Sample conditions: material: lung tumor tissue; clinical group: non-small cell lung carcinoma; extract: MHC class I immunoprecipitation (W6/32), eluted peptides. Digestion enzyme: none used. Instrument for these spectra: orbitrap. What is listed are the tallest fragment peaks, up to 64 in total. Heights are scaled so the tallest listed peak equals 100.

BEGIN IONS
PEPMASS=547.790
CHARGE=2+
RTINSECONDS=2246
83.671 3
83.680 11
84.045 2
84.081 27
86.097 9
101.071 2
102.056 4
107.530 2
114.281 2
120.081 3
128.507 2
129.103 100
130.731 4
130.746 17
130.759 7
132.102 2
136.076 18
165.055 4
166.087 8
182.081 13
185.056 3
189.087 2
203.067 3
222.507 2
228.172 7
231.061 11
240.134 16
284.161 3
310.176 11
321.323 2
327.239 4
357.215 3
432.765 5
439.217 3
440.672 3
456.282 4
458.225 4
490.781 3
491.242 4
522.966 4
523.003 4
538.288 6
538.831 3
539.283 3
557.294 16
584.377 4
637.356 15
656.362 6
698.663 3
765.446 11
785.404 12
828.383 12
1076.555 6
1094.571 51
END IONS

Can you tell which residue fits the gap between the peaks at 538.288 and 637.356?
The gap comes to 99.068. The residue that fits is valine (V), residue mass 99.068.

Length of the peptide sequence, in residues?
Its length is 9 residues.

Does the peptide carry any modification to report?
None to report.

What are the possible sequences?
DDVKVVEKY
Confidence in the match: 0.99

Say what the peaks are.
182.081: y1
310.176: y2
439.217: y3
538.288: y4
637.356: y5
765.446: y6
432.765: y7^2
231.061: b2
458.225: b4
557.294: b5
656.362: b6
785.404: b7
203.067: a2
539.283: p-17^2
1094.571: p
327.239: int. VKV
357.215: int. VEK
456.282: int. KVVE
84.045: Imm-E-18
84.081: Imm-K-17
102.056: Imm-E
136.076: Imm-Y

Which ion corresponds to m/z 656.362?
m/z: 656.362 | Ion: b6 | Description: the first 6 residues (DDVKVV), charge 1+

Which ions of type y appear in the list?
y1, y2, y3, y4, y5, y6 and y7.